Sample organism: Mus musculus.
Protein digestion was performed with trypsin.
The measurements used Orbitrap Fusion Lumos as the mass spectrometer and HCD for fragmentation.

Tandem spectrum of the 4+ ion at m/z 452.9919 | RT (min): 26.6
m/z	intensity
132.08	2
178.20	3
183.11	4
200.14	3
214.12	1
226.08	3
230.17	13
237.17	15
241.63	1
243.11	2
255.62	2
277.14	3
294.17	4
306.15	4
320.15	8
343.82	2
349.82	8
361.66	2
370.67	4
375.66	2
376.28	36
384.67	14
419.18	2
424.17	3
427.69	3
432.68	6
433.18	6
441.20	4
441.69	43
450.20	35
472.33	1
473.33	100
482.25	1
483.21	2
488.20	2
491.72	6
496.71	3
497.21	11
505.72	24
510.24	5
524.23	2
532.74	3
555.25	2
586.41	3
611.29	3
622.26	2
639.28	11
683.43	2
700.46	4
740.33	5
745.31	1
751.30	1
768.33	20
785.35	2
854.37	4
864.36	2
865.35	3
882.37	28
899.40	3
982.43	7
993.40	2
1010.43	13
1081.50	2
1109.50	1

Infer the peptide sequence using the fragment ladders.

The uncharged mass of the precursor at m/z 452.9919 (4+) is 1807.938 Da.

The y series is read from the C-terminus and starts from water plus a proton (19.018):
y1 376.28: +357.26 = K(+229.16)
y2 473.33: +97.05 = P
y3 586.41: +113.08 = L/I
y4 700.46: +114.05 = N
Between the last y ion and the whole peptide (MH+): 1108.49 = a stretch that the mass alone does not identify

b series, N-terminal end first, starting from the mass of a proton (1.007):
b2 294.17: +293.16 = possibly H + R
b4 510.24: +216.07 = possibly D + T, or E + S
b5 639.28: +129.04 = E
b6 768.33: +129.05 = E
b7 882.37: +114.04 = N
b8 1010.43: +128.06 = Q
b9 1109.50: +99.07 = V

Together the steps give [293.16 Da][216.07 Da]EENQVNLPK(+229.16), with each open stretch written as its mass. L stands for leucine or isoleucine, which have the same mass.

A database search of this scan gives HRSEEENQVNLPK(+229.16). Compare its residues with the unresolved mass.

293.16 Da is HR, whose residues add up to 293.160.
216.07 Da is SE, whose residues add up to 216.075.
The peptide's calculated mass is 1807.938 Da.

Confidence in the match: near certain
Annotated peaks: internal VN 214.12 | intact tag 230.17 | y2 2+ 237.17 | internal NQ 243.11 | b4 2+ 255.62 | b2-NH3 277.14 | b2 294.17 | b5 2+ 320.15 | b6-H2O 2+ 375.66 | y1 376.28 | b6 2+ 384.67 | b7-H2O 2+ 432.68 | b7-NH3 2+ 433.18 | b7 2+ 441.69 | y2 473.33 | a4 482.25 | b8-H2O 2+ 496.71 | b8-NH3 2+ 497.21 | b8 2+ 505.72 | b4 510.24 | b9 2+ 555.25 | y3 586.41 | a5 611.29 | b5-NH3 622.26 | b5 639.28 | y4-NH3 683.43 | y4 700.46 | a6 740.33 | b6-NH3 751.30 | b6 768.33 | a7 854.37 | b7-H2O 864.36 | b7-NH3 865.35 | b7 882.37 | a8 982.43 | b8-NH3 993.40 | b8 1010.43 | a9 1081.50 | b9 1109.50